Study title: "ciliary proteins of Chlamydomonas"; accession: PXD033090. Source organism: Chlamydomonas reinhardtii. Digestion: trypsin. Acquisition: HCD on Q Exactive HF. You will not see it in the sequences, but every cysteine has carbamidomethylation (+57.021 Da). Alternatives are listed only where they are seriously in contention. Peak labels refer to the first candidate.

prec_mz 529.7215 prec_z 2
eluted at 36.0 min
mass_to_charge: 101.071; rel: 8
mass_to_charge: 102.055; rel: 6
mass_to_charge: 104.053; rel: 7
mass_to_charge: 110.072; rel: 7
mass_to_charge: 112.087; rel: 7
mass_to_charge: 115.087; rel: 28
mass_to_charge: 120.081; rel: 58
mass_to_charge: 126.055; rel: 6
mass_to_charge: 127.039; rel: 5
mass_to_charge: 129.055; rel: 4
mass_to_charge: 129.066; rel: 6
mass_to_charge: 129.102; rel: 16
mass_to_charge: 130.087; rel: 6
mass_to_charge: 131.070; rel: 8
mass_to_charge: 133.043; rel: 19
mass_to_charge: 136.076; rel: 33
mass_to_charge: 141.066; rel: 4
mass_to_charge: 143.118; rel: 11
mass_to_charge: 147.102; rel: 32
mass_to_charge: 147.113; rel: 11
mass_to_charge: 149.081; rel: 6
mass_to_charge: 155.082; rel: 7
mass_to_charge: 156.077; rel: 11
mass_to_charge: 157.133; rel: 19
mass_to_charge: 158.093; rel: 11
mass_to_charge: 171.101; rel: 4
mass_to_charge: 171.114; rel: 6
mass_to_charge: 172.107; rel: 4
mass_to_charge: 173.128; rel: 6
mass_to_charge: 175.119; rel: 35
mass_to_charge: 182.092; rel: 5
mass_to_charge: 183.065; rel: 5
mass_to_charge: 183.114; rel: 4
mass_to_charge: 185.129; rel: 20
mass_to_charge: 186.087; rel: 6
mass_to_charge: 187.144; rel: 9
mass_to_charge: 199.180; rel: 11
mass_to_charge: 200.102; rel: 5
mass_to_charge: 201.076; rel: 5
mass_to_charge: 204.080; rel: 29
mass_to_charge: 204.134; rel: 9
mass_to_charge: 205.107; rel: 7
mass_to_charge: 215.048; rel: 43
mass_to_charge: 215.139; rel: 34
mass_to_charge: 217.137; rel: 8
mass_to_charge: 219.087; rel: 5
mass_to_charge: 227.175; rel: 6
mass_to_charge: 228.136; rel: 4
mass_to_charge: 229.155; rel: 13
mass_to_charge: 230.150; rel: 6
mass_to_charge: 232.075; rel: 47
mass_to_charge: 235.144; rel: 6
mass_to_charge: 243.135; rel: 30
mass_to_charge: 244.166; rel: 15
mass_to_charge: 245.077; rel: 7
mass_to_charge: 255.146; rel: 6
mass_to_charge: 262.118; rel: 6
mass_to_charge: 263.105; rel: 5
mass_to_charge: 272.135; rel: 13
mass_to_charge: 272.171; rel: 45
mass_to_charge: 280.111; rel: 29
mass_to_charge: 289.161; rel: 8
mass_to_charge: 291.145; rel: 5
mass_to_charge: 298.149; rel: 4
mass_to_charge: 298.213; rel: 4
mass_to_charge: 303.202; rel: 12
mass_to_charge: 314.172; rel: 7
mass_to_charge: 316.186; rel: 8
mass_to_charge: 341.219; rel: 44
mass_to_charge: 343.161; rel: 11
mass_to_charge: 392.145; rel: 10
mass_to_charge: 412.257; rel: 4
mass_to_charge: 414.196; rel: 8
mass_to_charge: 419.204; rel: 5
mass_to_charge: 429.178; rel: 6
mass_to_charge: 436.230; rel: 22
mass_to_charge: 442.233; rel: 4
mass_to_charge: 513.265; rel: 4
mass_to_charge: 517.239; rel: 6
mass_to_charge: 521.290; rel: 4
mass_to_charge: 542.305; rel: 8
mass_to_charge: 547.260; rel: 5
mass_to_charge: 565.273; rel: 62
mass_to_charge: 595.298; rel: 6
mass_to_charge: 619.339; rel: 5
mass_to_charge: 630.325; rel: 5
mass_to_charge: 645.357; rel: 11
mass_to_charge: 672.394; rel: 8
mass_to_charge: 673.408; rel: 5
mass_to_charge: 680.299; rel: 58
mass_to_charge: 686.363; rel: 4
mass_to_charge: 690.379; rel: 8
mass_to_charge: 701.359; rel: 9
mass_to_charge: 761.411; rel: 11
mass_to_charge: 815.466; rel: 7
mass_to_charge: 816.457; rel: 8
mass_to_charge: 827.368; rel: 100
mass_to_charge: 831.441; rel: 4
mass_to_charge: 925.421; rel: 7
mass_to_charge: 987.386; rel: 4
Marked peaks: 827.368 [y6+] | 565.273 [y4+] | 120.081 [imm F] | 680.299 [y5+] | 232.075 [b2+] | 175.119 [y1+] | 204.080 [a2+] | 436.230 [y3+] | 133.043 [imm C(cam)] | 272.135 [y2-NH3+] | 158.093 [y1-NH3+] | 392.145 [internal FDE] | 289.161 [y2+] | 112.087 [imm R-NH3] | 102.055 [imm E] | 419.204 [y3-NH3+] | 547.260 [y4-H2O+]
Leading candidate: ACFDEFNR (very strong)
Modifications: only the fixed ones; Elemental formula: C45H63N13O15S